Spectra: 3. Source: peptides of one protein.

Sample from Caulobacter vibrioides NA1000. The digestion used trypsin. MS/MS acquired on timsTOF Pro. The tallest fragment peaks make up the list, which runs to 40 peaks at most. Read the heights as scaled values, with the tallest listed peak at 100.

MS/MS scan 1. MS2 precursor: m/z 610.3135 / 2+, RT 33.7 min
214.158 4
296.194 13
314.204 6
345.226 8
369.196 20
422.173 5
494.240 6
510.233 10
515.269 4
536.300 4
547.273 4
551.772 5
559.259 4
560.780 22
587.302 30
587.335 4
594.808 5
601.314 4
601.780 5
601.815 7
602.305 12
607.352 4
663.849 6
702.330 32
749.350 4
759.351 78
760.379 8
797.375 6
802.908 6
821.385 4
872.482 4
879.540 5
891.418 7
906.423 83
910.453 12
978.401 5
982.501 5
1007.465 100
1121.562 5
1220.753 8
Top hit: VLTFGN(deam)AFHGR, 99%
Labelled peaks:
214.158 4 unassigned
296.194 13 b3-H2O
314.204 6 b3
345.226 8 unassigned
369.196 20 y3
422.173 5 unassigned
494.240 6 unassigned
510.233 10 unassigned
515.269 4 unassigned
536.300 4 unassigned
547.273 4 unassigned
551.772 5 y10-H2O^2
559.259 4 unassigned
560.780 22 y10^2
587.302 30 y5
587.335 4 unassigned
594.808 5 unassigned
601.314 4 p-H2O^2
601.780 5 unassigned
601.815 7 unassigned
602.305 12 unassigned
607.352 4 unassigned
663.849 6 unassigned
702.330 32 y6
749.350 4 unassigned
759.351 78 y7
760.379 8 unassigned
797.375 6 unassigned
802.908 6 unassigned
821.385 4 unassigned
872.482 4 unassigned
879.540 5 unassigned
891.418 7 unassigned
906.423 83 y8
910.453 12 unassigned
978.401 5 unassigned
982.501 5 unassigned
1007.465 100 y9
1121.562 5 unassigned
1220.753 8 unassigned

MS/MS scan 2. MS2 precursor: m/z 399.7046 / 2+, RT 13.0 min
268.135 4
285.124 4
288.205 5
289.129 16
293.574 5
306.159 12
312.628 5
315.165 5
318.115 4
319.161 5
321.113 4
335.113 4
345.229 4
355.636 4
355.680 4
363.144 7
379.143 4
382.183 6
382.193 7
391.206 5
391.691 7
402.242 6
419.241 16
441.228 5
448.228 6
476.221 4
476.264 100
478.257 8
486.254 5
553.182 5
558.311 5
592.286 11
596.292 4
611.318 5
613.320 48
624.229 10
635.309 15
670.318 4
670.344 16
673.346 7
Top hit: QGHGLMR, 99%
Labelled peaks:
268.135 4 unassigned
285.124 4 unassigned
288.205 5 unassigned
289.129 16 y2-NH3
293.574 5 unassigned
306.159 12 y2
312.628 5 unassigned
315.165 5 unassigned
318.115 4 unassigned
319.161 5 unassigned
321.113 4 unassigned
335.113 4 unassigned
345.229 4 unassigned
355.636 4 unassigned
355.680 4 unassigned
363.144 7 b4-NH3
379.143 4 unassigned
382.183 6 unassigned
382.193 7 unassigned
391.206 5 unassigned
391.691 7 unassigned
402.242 6 unassigned
419.241 16 y3
441.228 5 unassigned
448.228 6 unassigned
476.221 4 b5-NH3
476.264 100 y4
478.257 8 unassigned
486.254 5 unassigned
553.182 5 unassigned
558.311 5 unassigned
592.286 11 unassigned
596.292 4 y5-NH3
611.318 5 unassigned
613.320 48 y5
624.229 10 unassigned
635.309 15 unassigned
670.318 4 unassigned
670.344 16 y6
673.346 7 unassigned

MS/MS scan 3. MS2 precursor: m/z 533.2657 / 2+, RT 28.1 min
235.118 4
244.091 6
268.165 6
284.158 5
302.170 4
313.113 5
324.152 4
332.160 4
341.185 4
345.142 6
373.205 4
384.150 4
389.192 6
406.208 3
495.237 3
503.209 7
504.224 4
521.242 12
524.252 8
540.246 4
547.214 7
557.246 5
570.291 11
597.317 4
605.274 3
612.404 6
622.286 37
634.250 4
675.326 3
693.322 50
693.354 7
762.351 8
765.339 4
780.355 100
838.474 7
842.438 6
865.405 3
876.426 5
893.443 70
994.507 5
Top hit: ATISATDQMK, 99%
Labelled peaks:
235.118 4 unassigned
244.091 6 internal DQ
268.165 6 b3-H2O
284.158 5 internal TIS-H2O
302.170 4 internal TIS
313.113 5 unassigned
324.152 4 unassigned
332.160 4 unassigned
341.185 4 unassigned
345.142 6 internal TDQ
373.205 4 b4
384.150 4 unassigned
389.192 6 y3-NH3
406.208 3 y3
495.237 3 unassigned
503.209 7 unassigned
504.224 4 unassigned
521.242 12 y4
524.252 8 p-H2O^2
540.246 4 unassigned
547.214 7 unassigned
557.246 5 unassigned
570.291 11 unassigned
597.317 4 unassigned
605.274 3 unassigned
612.404 6 unassigned
622.286 37 y5
634.250 4 unassigned
675.326 3 y6-H2O
693.322 50 y6
693.354 7 unassigned
762.351 8 y7-H2O
765.339 4 unassigned
780.355 100 y7
838.474 7 unassigned
842.438 6 unassigned
865.405 3 unassigned
876.426 5 y8-NH3
893.443 70 y8
994.507 5 y9

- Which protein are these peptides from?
  Acetylornithine aminotransferase 1 (argD1, Q9AAL3).

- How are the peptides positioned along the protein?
  VLTFGNAFHGR (121-131), ATISATDQMK (134-143), QGHGLMR (324-330).

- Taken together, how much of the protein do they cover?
  The sequence coverage is 28 of 392 residues, equal to 7%.